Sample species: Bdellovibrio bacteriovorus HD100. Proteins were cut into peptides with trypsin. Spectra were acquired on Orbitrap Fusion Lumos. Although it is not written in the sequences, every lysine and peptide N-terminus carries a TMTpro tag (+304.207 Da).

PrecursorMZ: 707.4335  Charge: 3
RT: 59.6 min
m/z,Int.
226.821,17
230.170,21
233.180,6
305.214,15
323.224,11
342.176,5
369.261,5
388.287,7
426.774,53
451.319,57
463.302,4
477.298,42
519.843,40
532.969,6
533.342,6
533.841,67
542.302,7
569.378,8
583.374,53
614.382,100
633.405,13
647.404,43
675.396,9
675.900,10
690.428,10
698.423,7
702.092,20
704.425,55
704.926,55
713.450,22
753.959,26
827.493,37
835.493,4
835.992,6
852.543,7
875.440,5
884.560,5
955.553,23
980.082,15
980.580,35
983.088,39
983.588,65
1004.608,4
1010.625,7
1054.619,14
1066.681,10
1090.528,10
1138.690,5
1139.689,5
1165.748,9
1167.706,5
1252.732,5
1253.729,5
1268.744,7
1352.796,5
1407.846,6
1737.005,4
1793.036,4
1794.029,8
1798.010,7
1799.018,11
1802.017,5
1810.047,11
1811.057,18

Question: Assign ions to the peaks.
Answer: 451.319 = y_1 +K, 614.382 = y_2 +Y, 713.450 = y_3 +V, 827.493 = y_4 +N, 955.553 = y_5 +Q, 1054.619 = y_6 +V, 1167.706 = y_7 +I, 1268.744 = y_8 +T, 369.261 = b_1(2+) +K, 852.543 = b_2 +D, 426.774 = b_2(2+), 477.298 = b_3(2+) +T, 1066.681 = b_4 +I, 533.841 = b_4(2+), 1165.748 = b_5 +V, 583.374 = b_5(2+), 647.404 = b_6(2+) +Q, 1407.846 = b_7 +N, 704.425 = b_7(2+), 753.959 = b_8(2+) +V, 835.493 = b_9(2+) +Y, 342.176 = internal VQN, 305.214 = tag ion, 704.926 = b_7(2+) 13C, 835.992 = b_9(2+) 13C

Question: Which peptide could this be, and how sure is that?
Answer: KDTIVQNVYK
ID confidence: very high, 99%
Runners-up: none found

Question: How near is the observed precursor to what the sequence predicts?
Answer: Computed m/z 707.4347, giving -1.7 ppm error.